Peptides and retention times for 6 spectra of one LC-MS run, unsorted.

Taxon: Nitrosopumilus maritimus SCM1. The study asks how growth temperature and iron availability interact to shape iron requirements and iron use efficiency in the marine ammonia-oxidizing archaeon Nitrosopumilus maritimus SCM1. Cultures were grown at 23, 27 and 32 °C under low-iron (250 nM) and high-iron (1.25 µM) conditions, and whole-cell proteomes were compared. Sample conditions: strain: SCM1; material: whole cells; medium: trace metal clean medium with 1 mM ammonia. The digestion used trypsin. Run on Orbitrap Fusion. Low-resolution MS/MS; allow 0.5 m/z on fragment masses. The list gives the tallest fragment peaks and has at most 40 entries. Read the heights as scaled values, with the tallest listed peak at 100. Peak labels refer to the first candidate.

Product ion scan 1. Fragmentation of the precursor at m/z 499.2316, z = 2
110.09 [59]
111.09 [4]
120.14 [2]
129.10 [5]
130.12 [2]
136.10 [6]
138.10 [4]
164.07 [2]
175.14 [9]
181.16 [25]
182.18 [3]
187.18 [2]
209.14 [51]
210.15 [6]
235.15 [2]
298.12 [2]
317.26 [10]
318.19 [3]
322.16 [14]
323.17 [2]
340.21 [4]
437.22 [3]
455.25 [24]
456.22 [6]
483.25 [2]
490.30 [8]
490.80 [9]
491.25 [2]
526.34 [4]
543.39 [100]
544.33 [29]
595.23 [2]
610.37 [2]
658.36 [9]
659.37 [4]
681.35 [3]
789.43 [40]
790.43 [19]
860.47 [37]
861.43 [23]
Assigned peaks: 175.14: y1+ | 317.26: y3+ | 543.39: y5+ | 658.36: y6+ | 789.43: y7+ | 860.47: y8+ | 209.14: b2+ | 340.21: b3+ | 455.25: b4+ | 681.35: b6+ | 526.34: y5-NH3+ | 322.16: b3-H2O+ | 437.22: b4-H2O+ | 181.16: a2+ | 490.30: p-H2O++ | 456.22: b4+ 13C | 544.33: y5+ 13C | 659.37: y6+ 13C | 790.43: y7+ 13C | 861.43: y8+ 13C
Candidates, best first:
- HAMDPEAAR (0.99)
Retention time: 5.0 min

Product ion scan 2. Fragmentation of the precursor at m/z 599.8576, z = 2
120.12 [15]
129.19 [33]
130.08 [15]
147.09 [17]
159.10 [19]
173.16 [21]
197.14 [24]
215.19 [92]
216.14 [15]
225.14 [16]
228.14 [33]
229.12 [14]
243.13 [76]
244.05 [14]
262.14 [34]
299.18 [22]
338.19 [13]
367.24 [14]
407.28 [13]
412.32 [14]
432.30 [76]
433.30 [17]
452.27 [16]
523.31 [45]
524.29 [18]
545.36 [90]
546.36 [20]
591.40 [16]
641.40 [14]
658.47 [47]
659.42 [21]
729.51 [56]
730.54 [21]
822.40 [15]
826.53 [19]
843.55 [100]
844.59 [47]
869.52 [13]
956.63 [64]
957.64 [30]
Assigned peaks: 147.09: y1+ | 262.14: y2+ | 432.30: y4+ | 545.36: y5+ | 658.47: y6+ | 729.51: y7+ | 843.55: y8+ | 956.63: y9+ | 243.13: b2+ | 129.19: y1-H2O+ | 641.40: y6-NH3+ | 826.53: y8-NH3+ | 225.14: b2-H2O+ | 338.19: b3-H2O+ | 452.27: b4-H2O+ | 523.31: b5-H2O+ | 215.19: a2+ | 433.30: y4+ 13C | 546.36: y5+ 13C | 659.42: y6+ 13C | 730.54: y7+ 13C | 844.59: y8+ 13C | 957.64: y9+ 13C
Candidates, best first:
- ELLNAIIGIDK (0.99)
Retention time: 39.6 min

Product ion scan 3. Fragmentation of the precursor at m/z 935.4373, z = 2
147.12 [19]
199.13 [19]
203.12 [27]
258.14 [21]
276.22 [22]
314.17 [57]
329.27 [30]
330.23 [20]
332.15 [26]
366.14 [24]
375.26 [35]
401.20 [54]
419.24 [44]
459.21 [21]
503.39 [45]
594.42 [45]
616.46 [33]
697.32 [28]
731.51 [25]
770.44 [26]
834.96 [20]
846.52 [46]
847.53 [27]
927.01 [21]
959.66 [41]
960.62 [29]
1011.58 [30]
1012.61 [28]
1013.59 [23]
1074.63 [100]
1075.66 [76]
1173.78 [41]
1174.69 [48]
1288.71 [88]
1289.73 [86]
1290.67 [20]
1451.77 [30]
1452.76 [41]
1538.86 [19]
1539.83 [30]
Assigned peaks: 147.12: y1+ | 276.22: y2+ | 375.26: y3+ | 503.39: y4+ | 616.46: y5+ | 731.51: y6+ | 846.52: y7+ | 959.66: y8+ | 1074.63: y9+ | 1173.78: y10+ | 1288.71: y11+ | 1451.77: y12+ | 1538.86: y13+ | 203.12: b2+ | 332.15: b3+ | 419.24: b4+ | 697.32: b6+ | 258.14: y2-H2O+ | 314.17: b3-H2O+ | 401.20: b4-H2O+ | 847.53: y7+ 13C | 960.62: y8+ 13C | 1075.66: y9+ 13C | 1289.73: y11+ 13C
Candidates, best first:
- DSESYDVDIDDIKVEK (0.99)
Retention time: 26.0 min

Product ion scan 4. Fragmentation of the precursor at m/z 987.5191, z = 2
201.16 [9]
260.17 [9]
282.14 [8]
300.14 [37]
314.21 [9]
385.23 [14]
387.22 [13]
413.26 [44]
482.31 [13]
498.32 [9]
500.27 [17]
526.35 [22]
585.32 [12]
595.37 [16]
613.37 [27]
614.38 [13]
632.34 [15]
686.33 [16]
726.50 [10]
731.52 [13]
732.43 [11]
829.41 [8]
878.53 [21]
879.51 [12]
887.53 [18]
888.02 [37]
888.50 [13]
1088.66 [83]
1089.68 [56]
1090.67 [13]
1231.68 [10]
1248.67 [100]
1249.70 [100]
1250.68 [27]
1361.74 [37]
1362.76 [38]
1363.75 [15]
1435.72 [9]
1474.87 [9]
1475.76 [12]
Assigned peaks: 260.17: y2+ | 632.34: y5+ | 731.52: y6+ | 878.53: y7+ | 1088.66: y9+ | 1248.67: y10+ | 1361.74: y11+ | 1474.87: y12+ | 887.53: y15++ | 201.16: b2+ | 385.23: b4+ | 500.27: b5+ | 613.37: b6+ | 726.50: b7+ | 1231.68: y10-NH3+ | 482.31: b5-H2O+ | 595.37: b6-H2O+ | 585.32: a6+ | 879.51: y7+ 13C | 1089.68: y9+ 13C | 1362.76: y11+ 13C
Candidates, best first:
- LSPSDLIC(cam)PIFVQEDIK (0.99)
Retention time: 48.8 min

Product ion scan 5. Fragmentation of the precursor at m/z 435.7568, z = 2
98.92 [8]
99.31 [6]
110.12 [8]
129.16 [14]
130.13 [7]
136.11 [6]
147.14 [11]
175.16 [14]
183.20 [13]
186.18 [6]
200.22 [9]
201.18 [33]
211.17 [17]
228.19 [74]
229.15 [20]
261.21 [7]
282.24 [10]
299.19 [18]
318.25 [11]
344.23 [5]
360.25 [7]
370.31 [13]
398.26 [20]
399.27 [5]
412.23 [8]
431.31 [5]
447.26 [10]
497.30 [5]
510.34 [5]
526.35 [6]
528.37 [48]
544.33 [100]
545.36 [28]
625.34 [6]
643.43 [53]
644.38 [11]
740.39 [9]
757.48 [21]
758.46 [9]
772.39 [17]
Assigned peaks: 147.14: y1+ | 360.25: y3+ | 447.26: y4+ | 544.33: y5+ | 643.43: y6+ | 757.48: y7+ | 228.19: b2+ | 625.34: b6+ | 129.16: y1-H2O+ | 526.35: y5-H2O+ | 740.39: y7-NH3+ | 370.31: y7-H2O++ | 211.17: b2-NH3+ | 200.22: a2+ | 299.19: a3+ | 545.36: y5+ 13C | 644.38: y6+ 13C | 758.46: y7+ 13C
Candidates, best first:
- INVPSNVK (0.99)
Retention time: 9.1 min

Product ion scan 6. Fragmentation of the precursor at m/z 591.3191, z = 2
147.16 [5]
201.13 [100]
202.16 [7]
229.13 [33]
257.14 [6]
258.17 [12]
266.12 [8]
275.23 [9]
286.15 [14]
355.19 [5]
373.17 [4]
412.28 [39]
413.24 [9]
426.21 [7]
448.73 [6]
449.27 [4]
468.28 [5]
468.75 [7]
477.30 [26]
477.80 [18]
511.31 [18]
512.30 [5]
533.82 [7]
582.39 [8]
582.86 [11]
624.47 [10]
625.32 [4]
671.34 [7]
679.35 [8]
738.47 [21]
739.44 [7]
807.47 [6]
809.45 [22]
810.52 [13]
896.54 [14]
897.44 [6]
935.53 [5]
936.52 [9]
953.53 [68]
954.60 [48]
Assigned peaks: 147.16: y1+ | 275.23: y2+ | 412.28: y3+ | 511.31: y4+ | 624.47: y5+ | 738.47: y6+ | 809.45: y7+ | 896.54: y8+ | 448.73: y8++ | 953.53: y9+ | 477.30: y9++ | 533.82: y10++ | 229.13: b2+ | 286.15: b3+ | 373.17: b4+ | 671.34: b7+ | 257.14: y2-H2O+ | 935.53: y9-H2O+ | 936.52: y9-NH3+ | 468.28: y9-H2O++ | 355.19: b4-H2O+ | 426.21: b5-H2O+ | 201.13: a2+ | 258.17: a3+ or y2-NH3+ | 582.39: p-H2O++ | 413.24: y3+ 13C | 512.30: y4+ 13C | 625.32: y5+ 13C | 739.44: y6+ 13C | 810.52: y7+ 13C | 897.44: y8+ 13C | 954.60: y9+ 13C
Candidates, best first:
- DLGSANLVHQK (0.99)
Retention time: 9.8 min